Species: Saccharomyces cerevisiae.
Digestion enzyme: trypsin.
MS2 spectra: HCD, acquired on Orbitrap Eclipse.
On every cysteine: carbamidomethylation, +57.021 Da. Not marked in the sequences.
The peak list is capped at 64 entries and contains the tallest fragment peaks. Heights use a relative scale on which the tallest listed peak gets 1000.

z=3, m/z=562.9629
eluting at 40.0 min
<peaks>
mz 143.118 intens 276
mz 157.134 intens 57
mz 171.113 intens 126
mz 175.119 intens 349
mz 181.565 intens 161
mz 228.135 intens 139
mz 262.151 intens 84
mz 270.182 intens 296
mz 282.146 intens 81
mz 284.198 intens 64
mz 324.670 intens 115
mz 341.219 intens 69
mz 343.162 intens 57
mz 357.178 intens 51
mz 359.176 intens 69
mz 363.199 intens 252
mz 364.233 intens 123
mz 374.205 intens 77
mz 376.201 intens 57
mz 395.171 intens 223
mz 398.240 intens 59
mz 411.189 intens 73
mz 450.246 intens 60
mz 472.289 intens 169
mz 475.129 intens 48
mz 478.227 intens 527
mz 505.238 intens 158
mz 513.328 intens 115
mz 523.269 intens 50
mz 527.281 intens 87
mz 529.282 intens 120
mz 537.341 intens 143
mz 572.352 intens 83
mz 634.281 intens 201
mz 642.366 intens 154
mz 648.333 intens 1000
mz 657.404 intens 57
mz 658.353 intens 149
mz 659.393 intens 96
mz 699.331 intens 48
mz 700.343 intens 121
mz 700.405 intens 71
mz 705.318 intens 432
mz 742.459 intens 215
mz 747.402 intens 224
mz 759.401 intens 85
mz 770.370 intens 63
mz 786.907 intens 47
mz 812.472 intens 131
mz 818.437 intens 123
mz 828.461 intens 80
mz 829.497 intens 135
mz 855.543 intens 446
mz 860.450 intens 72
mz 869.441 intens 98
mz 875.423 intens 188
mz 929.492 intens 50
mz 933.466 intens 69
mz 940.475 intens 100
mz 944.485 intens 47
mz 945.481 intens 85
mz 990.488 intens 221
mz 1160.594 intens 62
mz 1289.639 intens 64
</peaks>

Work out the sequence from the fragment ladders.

The 3+ precursor at m/z 562.9629 corresponds to a neutral mass of 1685.867 Da.

y ladder, starting at 19.018 for water plus a proton, read from the C-terminus:
y1 175.119: +156.101 = R
y2 262.151: +87.032 = S
y3 363.199: +101.048 = T
y4 478.227: +115.028 = D
y? 648.333: +170.106 = a gap (could be A + V, or G + L/I, in either order)
y? 747.402: +99.069 = V
y? 818.437: +71.035 = A
y? 933.466: +115.029 = D
y? 990.488: +57.022 = G
y? 1160.594: +170.106 = a gap (could be A + V, or G + L/I, in either order)
y? 1289.639: +129.045 = E
Step from the last y ion to MH+: 397.24 = an unresolved gap

b series, N-terminal end first, starting from the mass of a proton (1.007):
b2 171.113: +170.106 = a gap (could be A + V, or G + L/I, in either order)
b3 270.182: +99.069 = V
b4 398.240: +128.058 = Q
b5 527.281: +129.041 = E
b? 869.441: +342.160 = an unresolved gap
b? 940.475: +71.034 = A

Partial sequence: [gap 170.106]VQE[gap 170.106]GDAV[gap 170.106]DTSR.

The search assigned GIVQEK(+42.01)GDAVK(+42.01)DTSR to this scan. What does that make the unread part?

170.106 Da is GI, whose residues add up to 170.106.
170.106 Da is K(+42.01), whose residues add up to 170.106.
170.106 Da is K(+42.01), whose residues add up to 170.106.
Total: 1685.858 Da calculated, 1685.867 Da from the precursor.

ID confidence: highly likely, 90%
Labelled peaks:
y1	175.119
y2	262.151
y3	363.199
y4	478.227
y5	648.333
y5 2+	324.670
y6	747.402
y6 2+	374.205
y7	818.437
y8	933.466
y9	990.488
y10	1160.594
y11	1289.639
b2	171.113
b3	270.182
b4	398.240
b5	527.281
b8	869.441
b9	940.475
y12-H2O 2+	700.343
a2	143.118
int(VQ)	228.135
int(IVQ)	341.219
int(K(+42.01)GD)	343.162
int(VQE)	357.178